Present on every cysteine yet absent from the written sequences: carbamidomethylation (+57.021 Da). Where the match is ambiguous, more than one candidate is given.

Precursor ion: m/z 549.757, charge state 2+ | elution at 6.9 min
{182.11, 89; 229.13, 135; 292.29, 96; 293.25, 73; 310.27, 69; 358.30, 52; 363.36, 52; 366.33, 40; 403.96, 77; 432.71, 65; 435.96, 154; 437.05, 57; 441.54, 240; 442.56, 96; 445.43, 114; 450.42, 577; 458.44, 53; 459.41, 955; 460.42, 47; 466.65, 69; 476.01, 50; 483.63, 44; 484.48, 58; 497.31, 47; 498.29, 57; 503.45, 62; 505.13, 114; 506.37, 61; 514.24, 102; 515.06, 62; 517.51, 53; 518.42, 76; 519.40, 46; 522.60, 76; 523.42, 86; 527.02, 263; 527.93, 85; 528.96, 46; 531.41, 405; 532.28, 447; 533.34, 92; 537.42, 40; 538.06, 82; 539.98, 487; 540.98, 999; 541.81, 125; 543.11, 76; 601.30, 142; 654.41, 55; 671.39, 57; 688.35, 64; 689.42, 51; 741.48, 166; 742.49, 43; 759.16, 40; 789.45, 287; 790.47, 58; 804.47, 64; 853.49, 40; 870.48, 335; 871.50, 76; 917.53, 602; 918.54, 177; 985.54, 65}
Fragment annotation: 182.11: y1, 310.27: y2, 498.29: y4, 654.41: y5, 741.48: y6, 870.48: y7, 435.96: y7^2, 985.54: y8, 229.13: b2, 358.30: b3, 445.43: b4, 601.30: b5, 688.35: b6, 789.45: b7, 917.53: b8, 459.41: b8^2, 292.29: y2-H2O, 853.49: y7-NH3, 671.39: b6-NH3, 540.98: prec-H2O^2, 742.49: y6 M+1, 790.47: b7 M+1, 871.50: y7 M+1, 918.54: b8 M+1
Putative IDs:
  LDESRSTQY	0.99
PTMs: none
Chemical formula: C45H71N13O19
Calculated mass: 1097.4989 Da
Backbone bonds with an ion: 8 of 8
Species: Homo sapiens
Measured neutral mass: 1097.499 Da
Stretches of unproven order: none

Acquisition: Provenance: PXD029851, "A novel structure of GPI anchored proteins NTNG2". Organism of origin: Homo sapiens. Sample details: strain: Expi293F; material: purified protein from PI-PLC-released cell supernatant; genotype: transient expression of HA-NTNG2; extract: HA affinity purification, in-gel chymotrypsin digest. The proteins underwent chymotrypsin digestion. MS instrument: LTQ Orbitrap Velos. Expect fragment mass errors of up to 0.5 m/z.